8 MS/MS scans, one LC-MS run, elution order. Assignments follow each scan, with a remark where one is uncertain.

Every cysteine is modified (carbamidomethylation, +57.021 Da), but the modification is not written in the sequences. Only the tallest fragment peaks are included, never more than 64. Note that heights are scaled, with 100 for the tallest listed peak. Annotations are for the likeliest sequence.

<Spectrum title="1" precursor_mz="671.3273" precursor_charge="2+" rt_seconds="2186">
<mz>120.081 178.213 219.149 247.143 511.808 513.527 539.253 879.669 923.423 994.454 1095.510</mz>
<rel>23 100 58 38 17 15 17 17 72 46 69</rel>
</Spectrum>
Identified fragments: [(923.423, "y7"), (994.454, "y8"), (1095.510, "y9"), (247.143, "b2"), (539.253, "y9-H2O++"), (219.149, "a2"), (120.081, "imm F")]
Plausible peptides:
1. VFTASCDK(gg)TAK (confidence 75%)
2. VFTASCDKTAK(gg) (confidence 15%)
The site of the modification is ambiguous.

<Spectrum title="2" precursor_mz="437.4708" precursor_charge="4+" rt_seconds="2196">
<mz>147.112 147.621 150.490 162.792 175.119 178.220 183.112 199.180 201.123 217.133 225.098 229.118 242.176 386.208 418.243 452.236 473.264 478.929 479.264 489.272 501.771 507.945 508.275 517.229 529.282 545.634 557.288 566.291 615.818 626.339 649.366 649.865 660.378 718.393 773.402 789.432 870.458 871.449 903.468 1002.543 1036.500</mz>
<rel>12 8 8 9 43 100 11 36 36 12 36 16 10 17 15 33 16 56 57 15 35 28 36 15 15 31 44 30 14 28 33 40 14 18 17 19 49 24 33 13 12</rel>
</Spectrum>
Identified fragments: [(175.119, "y1"), (418.243, "y3"), (660.378, "y4"), (789.432, "y5"), (903.468, "y6"), (452.236, "y6++"), (1002.543, "y7"), (501.771, "y7++"), (566.291, "y8++"), (615.818, "y9++"), (517.229, "b6"), (386.208, "y5-H2O++"), (557.288, "y8-H2O++")]
Plausible peptides:
1. VGGTSDVEVNEK(gg)KDR (confidence 90%)
2. VGGTSDVEVNEKK(gg)DR (confidence 10%)
The site of the modification is ambiguous.
Monoisotopic mass: 1745.8544 Da | Error: -0.2 ppm | Explained intensity: 30%

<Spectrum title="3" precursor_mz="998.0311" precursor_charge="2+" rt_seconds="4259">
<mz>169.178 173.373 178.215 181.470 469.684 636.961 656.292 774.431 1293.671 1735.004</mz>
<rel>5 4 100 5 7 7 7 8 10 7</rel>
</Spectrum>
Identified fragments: [(774.431, "y8"), (1293.671, "y12")]
Plausible peptides:
1. FGIAAK(gg)YQLDPTASISAK (confidence 60%)

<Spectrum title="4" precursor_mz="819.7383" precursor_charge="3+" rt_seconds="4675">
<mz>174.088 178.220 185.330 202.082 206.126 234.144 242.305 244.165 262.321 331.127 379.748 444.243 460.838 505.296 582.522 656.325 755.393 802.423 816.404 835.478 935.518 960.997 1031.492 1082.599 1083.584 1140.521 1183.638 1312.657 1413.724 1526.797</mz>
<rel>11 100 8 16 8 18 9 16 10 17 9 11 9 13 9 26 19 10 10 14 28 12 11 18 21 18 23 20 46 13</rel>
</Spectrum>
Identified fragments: [(234.144, "y2"), (505.296, "y5"), (935.518, "y8"), (1082.599, "y9"), (1183.638, "y10"), (1312.657, "y11"), (1413.724, "y12"), (1526.797, "y13"), (202.082, "b2"), (331.127, "b3"), (755.393, "y13-NH3++"), (174.088, "a2")]
Plausible peptides:
1. NSEGEATELITETFTSK(gg)SAISK (confidence 90%)
Monoisotopic mass: 2456.1918 Da | Error: +0.5 ppm | Explained intensity: 44%

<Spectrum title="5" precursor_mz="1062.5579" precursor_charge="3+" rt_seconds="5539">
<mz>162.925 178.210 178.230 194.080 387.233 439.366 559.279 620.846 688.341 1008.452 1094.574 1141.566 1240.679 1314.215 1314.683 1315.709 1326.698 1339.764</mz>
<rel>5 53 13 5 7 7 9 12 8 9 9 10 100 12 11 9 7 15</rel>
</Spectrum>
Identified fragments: [(1240.679, "y10"), (620.846, "y10++"), (1339.764, "y11"), (1314.215, "y23++"), (559.279, "b6"), (688.341, "b7-H2O")]
Plausible peptides:
1. ADVTTAFPTLGTDQVSELVPGK(gg)EELNIVK (confidence 50%)
2. ADVTTAFPTLGTDQVSELVPGKEELNIVK(gg) (confidence 5%)
The site of the modification is ambiguous.

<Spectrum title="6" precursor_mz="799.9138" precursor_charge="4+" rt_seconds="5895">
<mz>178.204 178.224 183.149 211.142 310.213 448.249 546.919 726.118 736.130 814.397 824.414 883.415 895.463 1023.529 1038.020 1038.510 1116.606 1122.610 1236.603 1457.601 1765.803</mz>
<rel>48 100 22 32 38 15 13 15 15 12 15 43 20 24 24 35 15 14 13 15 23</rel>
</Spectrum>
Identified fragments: [(1765.803, "y14"), (883.415, "y14++"), (1038.020, "y17++"), (895.463, "b9"), (448.249, "b9++"), (1023.529, "b10"), (1122.610, "b11"), (310.213, "int. VPI")]
Plausible peptides:
1. GAFHLAVQAQVPIVPIVMSSYQDFYCKK (confidence 60%)

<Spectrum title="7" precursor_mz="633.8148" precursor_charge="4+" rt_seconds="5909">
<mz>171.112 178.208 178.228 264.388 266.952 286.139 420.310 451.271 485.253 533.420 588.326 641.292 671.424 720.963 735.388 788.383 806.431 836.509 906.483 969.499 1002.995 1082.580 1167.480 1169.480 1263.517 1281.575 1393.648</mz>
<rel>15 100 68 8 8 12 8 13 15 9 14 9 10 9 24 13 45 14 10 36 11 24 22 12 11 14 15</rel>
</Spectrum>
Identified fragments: [(451.271, "y3"), (588.326, "y4"), (735.388, "y5"), (806.431, "y6"), (969.499, "y7"), (485.253, "y7++"), (1082.580, "y8"), (171.112, "b2"), (286.139, "b3")]
Plausible peptides:
1. AVDLMTHNYYELLYAFHIYR (confidence 90%)
Monoisotopic mass: 2531.2308 Da | Error: -0.3 ppm | Explained intensity: 36%

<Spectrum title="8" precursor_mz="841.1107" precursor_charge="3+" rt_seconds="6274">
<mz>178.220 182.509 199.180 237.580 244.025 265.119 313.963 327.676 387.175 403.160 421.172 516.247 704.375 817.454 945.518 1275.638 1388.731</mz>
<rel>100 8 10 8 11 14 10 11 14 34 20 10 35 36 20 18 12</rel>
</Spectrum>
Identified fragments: [(704.375, "y6"), (817.454, "y7"), (945.518, "y8"), (1275.638, "y11"), (1388.731, "y12"), (421.172, "b3"), (403.160, "b3-H2O"), (516.247, "b4-H2O"), (265.119, "a2")]
Plausible peptides:
1. EYQLMK(gg)LLLDNTQIMNALQK (confidence 90%)
Monoisotopic mass: 2520.3080 Da | Error: +0.9 ppm | Explained intensity: 53%

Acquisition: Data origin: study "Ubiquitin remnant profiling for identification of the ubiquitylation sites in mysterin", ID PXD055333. The sample is from Homo sapiens. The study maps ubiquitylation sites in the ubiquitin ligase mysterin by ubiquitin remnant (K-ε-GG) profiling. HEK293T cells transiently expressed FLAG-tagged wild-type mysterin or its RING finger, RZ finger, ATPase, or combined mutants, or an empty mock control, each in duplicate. The sample: strain: HEK293T; material: cells; genotype: mysterin RING finger mutant (H4014N) overexpression; extract: K-ε-GG ubiquitin remnant peptide enrichment. Proteins were digested with trypsin. MS instrument: Orbitrap Fusion Lumos | fragmentation: HCD.